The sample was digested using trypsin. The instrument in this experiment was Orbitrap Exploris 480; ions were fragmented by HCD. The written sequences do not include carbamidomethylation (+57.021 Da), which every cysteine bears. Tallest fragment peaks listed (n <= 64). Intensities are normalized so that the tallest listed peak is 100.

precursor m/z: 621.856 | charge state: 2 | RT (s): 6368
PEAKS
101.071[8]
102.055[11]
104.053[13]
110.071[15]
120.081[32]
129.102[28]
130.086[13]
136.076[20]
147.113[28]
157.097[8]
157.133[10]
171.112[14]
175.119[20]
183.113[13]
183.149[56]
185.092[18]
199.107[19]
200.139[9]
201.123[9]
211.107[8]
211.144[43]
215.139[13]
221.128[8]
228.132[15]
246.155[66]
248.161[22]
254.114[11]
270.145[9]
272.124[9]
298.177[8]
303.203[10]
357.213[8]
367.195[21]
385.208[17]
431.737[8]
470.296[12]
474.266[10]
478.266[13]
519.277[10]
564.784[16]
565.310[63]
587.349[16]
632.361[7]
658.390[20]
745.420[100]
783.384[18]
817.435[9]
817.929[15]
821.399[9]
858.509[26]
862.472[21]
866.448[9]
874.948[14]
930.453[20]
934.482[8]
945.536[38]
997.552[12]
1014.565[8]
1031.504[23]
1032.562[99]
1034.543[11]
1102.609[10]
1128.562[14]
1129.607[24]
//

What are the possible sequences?
LPSSISALLDAR (confidence 0.99)

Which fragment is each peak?
157.097 PS-CO internal; 175.119 y1; 183.113 SI-H2O internal; 183.149 a2; 185.092 PS internal; 201.123 SI internal; 211.144 b2; 246.155 y2; 254.114 PSS-H2O internal; 272.124 PSS internal; 298.177 b3; 357.213 a4; 367.195 b4-H2O; 385.208 b4; 474.266 y4; 565.310 y11²⁺; 587.349 y5; 658.390 y6; 745.420 y7; 858.509 y8; 945.536 y9; 997.552 b10; 1014.565 y10-H2O; 1032.562 y10; 1129.607 y11